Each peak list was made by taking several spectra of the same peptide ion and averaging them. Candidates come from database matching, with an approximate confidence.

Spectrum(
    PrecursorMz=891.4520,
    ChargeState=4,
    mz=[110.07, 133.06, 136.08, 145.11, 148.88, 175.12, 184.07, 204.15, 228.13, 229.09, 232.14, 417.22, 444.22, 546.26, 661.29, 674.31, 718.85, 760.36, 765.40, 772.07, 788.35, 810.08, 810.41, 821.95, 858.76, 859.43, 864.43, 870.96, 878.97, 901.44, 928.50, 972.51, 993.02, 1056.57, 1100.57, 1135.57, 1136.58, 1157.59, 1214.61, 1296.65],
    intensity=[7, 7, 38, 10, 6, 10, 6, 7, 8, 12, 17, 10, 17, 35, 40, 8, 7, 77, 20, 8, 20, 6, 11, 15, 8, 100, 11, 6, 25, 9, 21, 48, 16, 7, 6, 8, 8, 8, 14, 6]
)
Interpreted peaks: y1 (175.12); y3 (417.22); y4 (546.26); y5 (661.29); y6 (760.36); y7 (859.43); y8 (972.51); y9 (1135.57); b1 (232.14); b3 (444.22); b5 (674.31); b6 (788.35); b7 (901.44); b11²⁺ (765.40); b12²⁺ (821.95); b13²⁺ (878.97); b14²⁺ (928.50); b15²⁺ (993.02); b17²⁺ (1100.57); b18²⁺ (1157.59); b19²⁺ (1214.61); a1 (204.15); int NL (228.13); int NN (229.09); Y immonium (136.08); intact tag (145.11); y9+i (1136.58)
Call: [iTRAQ4plex]-SPDTENLNLEK[iTRAQ4plex]LNVETNNNYIVVDENQR
Estimated confidence: firm
Close rivals: none
Modified residues: an iTRAQ 4-plex tag on the N-terminus and an iTRAQ 4-plex tag on K11; Molecular formula: C145[13C]6H244N42[15N]2O55; Matched intensity: 86%; Protein's organism: Plasmodium falciparum; Stretches of unproven order: P2-D3, T4-E5, N8-K11, T16-N17, N26-Q27

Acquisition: The sample originates from Plasmodium falciparum. Peptide fragmentation: HCD.